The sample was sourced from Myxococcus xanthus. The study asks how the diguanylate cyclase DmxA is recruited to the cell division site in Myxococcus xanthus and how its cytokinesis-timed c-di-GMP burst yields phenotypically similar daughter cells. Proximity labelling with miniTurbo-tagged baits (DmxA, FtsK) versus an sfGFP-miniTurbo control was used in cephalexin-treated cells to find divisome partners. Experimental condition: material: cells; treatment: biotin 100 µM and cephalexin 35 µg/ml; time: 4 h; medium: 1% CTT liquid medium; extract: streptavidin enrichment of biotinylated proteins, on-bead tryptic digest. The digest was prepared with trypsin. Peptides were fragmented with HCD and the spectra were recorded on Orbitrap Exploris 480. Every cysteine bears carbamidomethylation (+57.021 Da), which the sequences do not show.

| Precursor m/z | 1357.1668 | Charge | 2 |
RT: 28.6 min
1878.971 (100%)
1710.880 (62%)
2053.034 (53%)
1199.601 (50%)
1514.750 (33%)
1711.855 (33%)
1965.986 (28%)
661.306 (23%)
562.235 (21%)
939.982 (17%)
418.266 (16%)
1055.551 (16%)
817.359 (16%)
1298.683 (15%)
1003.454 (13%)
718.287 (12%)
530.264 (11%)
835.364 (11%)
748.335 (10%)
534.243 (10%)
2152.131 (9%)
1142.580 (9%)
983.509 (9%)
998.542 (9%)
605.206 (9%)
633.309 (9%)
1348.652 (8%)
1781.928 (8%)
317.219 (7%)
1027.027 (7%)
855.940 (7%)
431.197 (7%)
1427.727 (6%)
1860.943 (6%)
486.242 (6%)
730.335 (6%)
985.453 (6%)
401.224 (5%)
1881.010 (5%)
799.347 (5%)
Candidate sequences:
  MEMGLVSSPAPVSEVGSGPEK[Biotin]TIGK	90%
Modifications: biotinylation on K21
Molecular formula: C116H193N29O39S3
Mass error: +0.7 ppm
Cleavages seen: 15 of 24
Neutral mass: 2712.319 Da
Residues the ladder does not order: M1-L5, P11-V12, P19-K21, I23-K25
Labelled peaks:
317.219: y3
418.266: y4
998.542: y7
1055.551: y8
1142.580: y9
1298.683: y11
1427.727: y12
1710.880: y15
855.940: y15++
1781.928: y16
1878.971: y17
939.982: y17++
1965.986: y18
983.509: y18++
2053.034: y19
1027.027: y19++
2152.131: y20
562.235: b5
661.306: b6
748.335: b7
835.364: b8
1003.454: b10
1199.601: b12
1514.750: b15
1860.943: y17-H2O
730.335: b7-H2O
817.359: b8-H2O
985.453: b10-H2O
534.243: a5
633.309: a6
1348.652: parent-NH3++
401.224: MGLV internal
431.197: EMGL internal